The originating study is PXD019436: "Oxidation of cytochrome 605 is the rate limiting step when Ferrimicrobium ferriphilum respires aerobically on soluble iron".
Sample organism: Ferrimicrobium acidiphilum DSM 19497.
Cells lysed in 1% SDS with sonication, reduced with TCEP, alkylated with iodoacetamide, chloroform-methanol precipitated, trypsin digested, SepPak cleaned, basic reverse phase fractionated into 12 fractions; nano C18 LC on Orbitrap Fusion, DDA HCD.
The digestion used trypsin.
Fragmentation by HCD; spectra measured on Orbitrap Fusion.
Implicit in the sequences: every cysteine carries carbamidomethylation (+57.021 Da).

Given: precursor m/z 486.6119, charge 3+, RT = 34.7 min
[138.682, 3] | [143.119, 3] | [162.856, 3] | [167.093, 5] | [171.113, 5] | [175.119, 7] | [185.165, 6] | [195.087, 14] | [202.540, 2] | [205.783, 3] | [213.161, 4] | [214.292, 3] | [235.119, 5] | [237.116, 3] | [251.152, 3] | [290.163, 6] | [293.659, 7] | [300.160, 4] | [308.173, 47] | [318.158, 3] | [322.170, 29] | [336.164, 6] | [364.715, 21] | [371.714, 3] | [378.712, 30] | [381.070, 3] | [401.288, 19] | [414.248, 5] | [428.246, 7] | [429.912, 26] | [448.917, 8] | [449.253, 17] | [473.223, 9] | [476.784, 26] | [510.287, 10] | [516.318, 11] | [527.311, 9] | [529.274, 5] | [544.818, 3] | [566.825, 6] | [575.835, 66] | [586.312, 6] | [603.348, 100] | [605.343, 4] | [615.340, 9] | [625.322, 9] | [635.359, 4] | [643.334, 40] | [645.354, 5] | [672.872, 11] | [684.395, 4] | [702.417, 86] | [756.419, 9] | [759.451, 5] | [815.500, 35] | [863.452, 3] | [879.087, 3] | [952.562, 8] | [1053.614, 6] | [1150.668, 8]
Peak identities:
- a2, 143.119
- int. GH-CO, 167.093
- b2, 171.113
- y1, 175.119
- int. LV-CO, 185.165
- int. GH, 195.087
- int. LV, 213.161
- int. HP, 235.119
- int. HL, 251.152
- b3-H2O, 290.163
- b3, 308.173
- b6^2+, 322.170
- b7^2+, 378.712
- y3, 401.288
- b8^2+, 428.246
- y11^3+, 429.912
- y12^3+, 448.917
- int. PTHL, 449.253
- y8^2+, 476.784
- y4, 516.318
- y9^2+, 527.311
- b10^2+, 529.274
- y10-H2O^2+, 566.825
- y10^2+, 575.835
- y5, 603.348
- a6, 615.340
- b6-H2O, 625.322
- y11-H2O^2+, 635.359
- b6, 643.334
- y12^2+, 672.872
- y6, 702.417
- b7, 756.419
- y7, 815.500
- y8, 952.562
- y9, 1053.614
- y10, 1150.668
Candidates, best first:
* LGHPTHLVSDLLR (secure, 99%)
Molecular formula: C65H108N20O18
Theoretical neutral mass: 1456.8150 Da
Precursor error: -0.8 ppm
Share of listed intensity explained: 85%
Bonds covered: 11 of 12
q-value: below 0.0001
Species: Ferrimicrobium acidiphilum
Observed mass: 1456.814 Da